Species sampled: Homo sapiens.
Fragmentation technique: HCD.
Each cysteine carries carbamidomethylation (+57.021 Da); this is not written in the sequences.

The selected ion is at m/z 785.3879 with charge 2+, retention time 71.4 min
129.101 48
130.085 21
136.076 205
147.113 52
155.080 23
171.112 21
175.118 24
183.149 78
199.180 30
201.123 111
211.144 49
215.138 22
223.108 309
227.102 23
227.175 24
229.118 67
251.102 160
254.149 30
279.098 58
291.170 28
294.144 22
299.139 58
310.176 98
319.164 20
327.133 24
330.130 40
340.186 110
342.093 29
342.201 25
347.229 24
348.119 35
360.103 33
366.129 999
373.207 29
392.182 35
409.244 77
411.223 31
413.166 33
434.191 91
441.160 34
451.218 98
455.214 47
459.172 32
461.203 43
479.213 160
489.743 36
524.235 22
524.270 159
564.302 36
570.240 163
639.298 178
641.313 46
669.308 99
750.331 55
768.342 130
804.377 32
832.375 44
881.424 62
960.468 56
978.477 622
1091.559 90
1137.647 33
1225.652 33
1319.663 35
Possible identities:
* SYDLLPIEN[Deamidated]DVYK (high, 99%)
PTMs: deamidation on N9
Mass error: +0.2 ppm
Explained intensity: 86%
Cleavages seen: 11 of 12
Order taken from the database: S1-Y2
Peaks accounted for:
y1 147.113
y2 310.176
y3 409.244
y4 524.270
y5 639.298
y6 768.342
y7 881.424
y8 978.477
y8^2+ 489.743
y9 1091.559
y11 1319.663
b2 251.102
b3 366.129
b4 479.213
y1-18 129.101
y1-17 130.085
y6-18 750.331
y8-18 960.468
b3-18 348.119
b4-18 461.203
a2 223.108
a4 451.218
LP-28 internal 183.149
LL-28 internal 199.180
DL-28 internal 201.123
LP internal 211.144
LL internal 227.175
DL internal 229.118
YD internal 279.098
N[Deamidated]DV internal 330.130
PIE internal 340.186
EN[Deamidated]D-18 internal 342.093
DLL internal 342.201
EN[Deamidated]D internal 360.103
YDL internal 392.182
PIEN[Deamidated] internal 455.214
EN[Deamidated]DV internal 459.172
PIEN[Deamidated]D internal 570.240
PIEN[Deamidated]DV internal 669.308
imm Y 136.076